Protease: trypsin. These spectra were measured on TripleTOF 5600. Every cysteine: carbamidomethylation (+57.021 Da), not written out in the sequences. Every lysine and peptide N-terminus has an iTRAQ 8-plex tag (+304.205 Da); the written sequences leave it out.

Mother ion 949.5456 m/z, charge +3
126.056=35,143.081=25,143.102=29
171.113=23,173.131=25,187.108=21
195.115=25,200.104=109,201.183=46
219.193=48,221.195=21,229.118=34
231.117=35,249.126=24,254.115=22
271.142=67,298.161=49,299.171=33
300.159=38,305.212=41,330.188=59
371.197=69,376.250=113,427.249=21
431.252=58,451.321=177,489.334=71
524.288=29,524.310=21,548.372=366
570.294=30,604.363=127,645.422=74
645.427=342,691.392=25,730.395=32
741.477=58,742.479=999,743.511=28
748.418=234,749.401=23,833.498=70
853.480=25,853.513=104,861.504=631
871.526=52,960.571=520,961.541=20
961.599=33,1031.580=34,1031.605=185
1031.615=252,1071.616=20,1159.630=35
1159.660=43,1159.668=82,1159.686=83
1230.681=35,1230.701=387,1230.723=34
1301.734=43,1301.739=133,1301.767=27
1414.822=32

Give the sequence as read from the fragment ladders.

Since the precursor at m/z 949.5456 has charge 3+, its neutral mass is 2845.615 Da.

y fragments, read from the C-terminus, starting with one water and one proton (19.018):
y1 451.321: +432.303 = K(+304.21)
y2 548.372: +97.051 = P
y3 645.422: +97.050 = P
y4 742.479: +97.057 = P
y5 871.526: +129.047 = E
From the final y ion to the full peptide (MH+): 1975.10 = a gap (residues unknown)

b ions, from the N-terminus, starting at a proton (1.007):
b1 376.250: +375.243 = A with the terminal +304.21
b2 489.334: +113.084 = L/I
b3 604.363: +115.029 = D
b4 691.392: +87.029 = S
b5 748.418: +57.026 = G
b6 861.504: +113.086 = L/I
b7 960.571: +99.067 = V
b8 1031.605: +71.034 = A
b9 1159.660: +128.055 = Q
b10 1230.701: +71.041 = A
b11 1301.739: +71.038 = A
b12 1414.822: +113.083 = L/I

Joining the ladders at b 1414.822 and y 871.526: 561.28 = a gap (residues unknown)

That gives ALDSGLVAQAAL(561.28 Da)EPPPK; these steps do not settle the rest. I and L are not distinguished.

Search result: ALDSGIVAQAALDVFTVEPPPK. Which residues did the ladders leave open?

The gap of 561.28 is DVFTV, calculated 561.280.
Total: 2845.605 Da calculated, 2845.615 Da from the precursor.

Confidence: very strong
Fragment assignments: 143.081 internal AA | 171.113 internal GI | 195.115 internal PP | 200.104 internal AQ | 229.118 internal LD | 249.126 internal FT | 271.142 internal AQA | 299.171 internal VAQ | 305.212 intact tag | 376.250 b(1) | 451.321 y(1) | 489.334 b(2) | 548.372 y(2) | 604.363 b(3) | 645.422 y(3) | 691.392 b(4) | 730.395 b(5)-H2O | 742.479 y(4) | 748.418 b(5) | 853.513 y(5)-H2O | 861.504 b(6) | 871.526 y(5) | 960.571 b(7) | 1031.605 b(8) | 1159.660 b(9) | 1230.701 b(10) | 1301.739 b(11) | 1414.822 b(12)